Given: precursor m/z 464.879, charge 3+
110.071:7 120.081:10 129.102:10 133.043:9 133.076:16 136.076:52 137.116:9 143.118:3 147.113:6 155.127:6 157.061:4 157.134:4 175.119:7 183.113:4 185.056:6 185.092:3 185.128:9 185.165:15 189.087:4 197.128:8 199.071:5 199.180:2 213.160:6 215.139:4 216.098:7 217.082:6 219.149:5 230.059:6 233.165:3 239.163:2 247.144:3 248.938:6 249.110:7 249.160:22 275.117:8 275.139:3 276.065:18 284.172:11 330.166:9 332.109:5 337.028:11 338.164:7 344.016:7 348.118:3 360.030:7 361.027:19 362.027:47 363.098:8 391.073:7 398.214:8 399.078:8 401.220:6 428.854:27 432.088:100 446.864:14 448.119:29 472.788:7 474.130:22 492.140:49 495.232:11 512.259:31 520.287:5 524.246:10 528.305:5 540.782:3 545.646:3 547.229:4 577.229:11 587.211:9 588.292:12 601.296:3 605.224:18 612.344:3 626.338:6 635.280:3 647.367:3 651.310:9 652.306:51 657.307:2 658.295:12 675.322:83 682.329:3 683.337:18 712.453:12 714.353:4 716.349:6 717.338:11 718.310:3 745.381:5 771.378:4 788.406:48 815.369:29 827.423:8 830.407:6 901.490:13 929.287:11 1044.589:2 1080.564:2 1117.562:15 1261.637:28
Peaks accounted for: 147.11 = y(1), 284.17 = y(2), 398.21 = y(3), 512.26 = y(4), 675.32 = y(5), 338.16 = y(5)²⁺, 788.41 = y(6), 901.49 = y(7), 1117.56 = y(9), 276.07 = b(2), 363.10 = b(3), 492.14 = b(4), 605.22 = b(5), 718.31 = b(6), 129.10 = y(1)-H2O, 495.23 = y(4)-NH3, 658.30 = y(5)-NH3, 771.38 = y(6)-NH3, 474.13 = b(4)-H2O, 587.21 = b(5)-H2O, 133.04 = a(1), 577.23 = a(5), 330.17 = int. SEI, 332.11 = int. DSE, 110.07 = immonium H, 136.08 = immonium Y
Rank 1: C(+57.02)DSEILYNNHK
ID confidence: high
Calculated monoisotopic mass: 1391.6140 Da; Explained intensity: 39%; Cleavages seen: 9 of 10; Protein match: Receptor-type tyrosine-protein phosphatase C (PTPRC, P08575); Residues: 367-377; Protein's organism: Homo sapiens

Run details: Sample from Homo sapiens. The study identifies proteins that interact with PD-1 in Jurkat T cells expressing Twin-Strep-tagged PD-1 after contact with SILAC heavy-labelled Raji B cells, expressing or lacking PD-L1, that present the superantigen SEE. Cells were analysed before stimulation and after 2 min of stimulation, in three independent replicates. Experimental condition: strain: Jurkat T cells with heavy-labelled Raji B cells; material: PD-1-OST affinity-purified complexes from cell lysate; extract: Strep-Tactin affinity purification. Peptides were generated by digestion with trypsin. Mass spectrometer: Orbitrap Fusion Lumos. Fragments with a clear isotope pattern were recalculated as singly charged ions.